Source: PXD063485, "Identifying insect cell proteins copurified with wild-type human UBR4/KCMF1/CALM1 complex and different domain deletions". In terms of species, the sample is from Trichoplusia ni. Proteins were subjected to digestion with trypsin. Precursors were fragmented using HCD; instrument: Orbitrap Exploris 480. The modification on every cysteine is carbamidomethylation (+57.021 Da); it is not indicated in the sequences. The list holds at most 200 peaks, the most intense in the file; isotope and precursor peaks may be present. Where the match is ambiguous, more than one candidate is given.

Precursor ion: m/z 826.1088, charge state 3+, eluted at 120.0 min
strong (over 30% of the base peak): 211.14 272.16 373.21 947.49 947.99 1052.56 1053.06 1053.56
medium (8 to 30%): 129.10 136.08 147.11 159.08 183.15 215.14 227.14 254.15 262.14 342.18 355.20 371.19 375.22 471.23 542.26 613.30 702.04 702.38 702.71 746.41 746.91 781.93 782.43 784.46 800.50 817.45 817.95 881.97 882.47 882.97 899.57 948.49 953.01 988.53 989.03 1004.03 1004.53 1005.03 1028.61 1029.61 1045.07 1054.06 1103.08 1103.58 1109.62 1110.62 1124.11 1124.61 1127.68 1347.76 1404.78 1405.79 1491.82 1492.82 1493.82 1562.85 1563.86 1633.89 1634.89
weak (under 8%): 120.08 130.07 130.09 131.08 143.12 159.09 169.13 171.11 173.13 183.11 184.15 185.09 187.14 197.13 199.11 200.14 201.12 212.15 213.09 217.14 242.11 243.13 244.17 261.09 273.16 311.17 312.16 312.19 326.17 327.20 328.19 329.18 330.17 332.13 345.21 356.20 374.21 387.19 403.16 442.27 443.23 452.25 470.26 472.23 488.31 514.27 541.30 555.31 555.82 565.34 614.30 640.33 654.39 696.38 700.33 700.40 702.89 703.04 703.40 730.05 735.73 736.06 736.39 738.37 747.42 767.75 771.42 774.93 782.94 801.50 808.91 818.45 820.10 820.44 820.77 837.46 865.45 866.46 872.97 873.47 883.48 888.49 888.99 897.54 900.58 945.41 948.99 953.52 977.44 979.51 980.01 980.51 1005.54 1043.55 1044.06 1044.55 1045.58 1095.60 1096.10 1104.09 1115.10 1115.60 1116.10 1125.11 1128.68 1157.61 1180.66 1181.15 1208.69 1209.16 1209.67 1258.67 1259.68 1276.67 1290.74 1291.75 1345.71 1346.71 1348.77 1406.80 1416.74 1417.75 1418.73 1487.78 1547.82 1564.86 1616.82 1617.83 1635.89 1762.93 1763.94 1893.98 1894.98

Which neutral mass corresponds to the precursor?
The expression (m/z − 1.00728) × 3 evaluates to 2475.305 Da.

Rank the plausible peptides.
TGLTPLMEAASGGYVEVGRVLLDK (secure, 99%)

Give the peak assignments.
y1-H2O 129.10
y1-NH3 130.09
a2 131.08
Imm-Y 136.08
GL-CO internal 143.12
y1 147.11
b2 159.08
GL internal 171.11
PL-CO internal 183.15
PL-CO internal iso1 184.15
LT-CO internal 187.14
LT-H2O internal 197.13
TP internal 199.11
PL internal 211.14
PL internal iso1 212.15
LT internal 215.14
a3 244.17
b3-H2O 254.15
ME internal 261.09
y2 262.14
b3 272.16
b3 iso1 273.16
LTP internal 312.19
VEV internal 328.19
MEA internal 332.13
PLM internal 342.18
a4 345.21
b4-H2O 355.20
b4-H2O iso1 356.20
b4 373.21
b4 iso1 374.21
y3 375.22
MEAA internal 403.16
a5 442.27
TPLM internal 443.23
b5-H2O 452.25
b5 470.26
PLME internal 471.23
PLME internal iso1 472.23
y4 488.31
PLMEA internal 542.26
b6-H2O 565.34
PLMEAA internal 613.30
PLMEAA internal iso1 614.30
b7-H2O 696.38
y13++ 702.89
y13++ iso1 703.40
y21+++ 735.73
y21+++ iso1 736.06
y21+++ iso2 736.39
y14++ 746.41
y14++ iso1 746.91
y14++ iso2 747.42
y15++ 781.93
y15++ iso1 782.43
y15++ iso2 782.94
y7 800.50
y7 iso1 801.50
y16++ 817.45
y16++ iso1 817.95
y16++ iso2 818.45
parent-H2O+++ 820.10
parent-H2O+++ iso1 820.44
parent-H2O+++ iso2 820.77
y17-H2O++ 872.97
y17-H2O++ iso1 873.47
y17++ 881.97
y17++ iso1 882.47
y17++ iso2 882.97
y8 899.57
y8 iso1 900.58
y18++ 947.49
y18++ iso1 947.99
y18++ iso2 948.49
y18++ iso3 948.99
y19++ 1004.03
y19++ iso1 1004.53
y19++ iso2 1005.03
y19++ iso3 1005.54
y9 1028.61
y9 iso1 1029.61
y20-H2O++ 1043.55
y20-H2O++ iso1 1044.06
y20-H2O++ iso2 1044.55
y20++ 1052.56
y20++ iso1 1053.06
y20++ iso2 1053.56
y20++ iso3 1054.06
y21++ 1103.08
y21++ iso1 1103.58
y21++ iso2 1104.09
y10 1127.68
y10 iso1 1128.68
y11 1290.74
y11 iso1 1291.75
y12 1347.76
y12 iso1 1348.77
y13 1404.78
y13 iso1 1405.79
y13 iso2 1406.80
y14 1491.82
y14 iso1 1492.82
y14 iso2 1493.82
y15 1562.85
y15 iso1 1563.86
y15 iso2 1564.86
y16 1633.89
y16 iso1 1634.89
y16 iso2 1635.89
y17 1762.93
y17 iso1 1763.94
y18 1893.98
y18 iso1 1894.98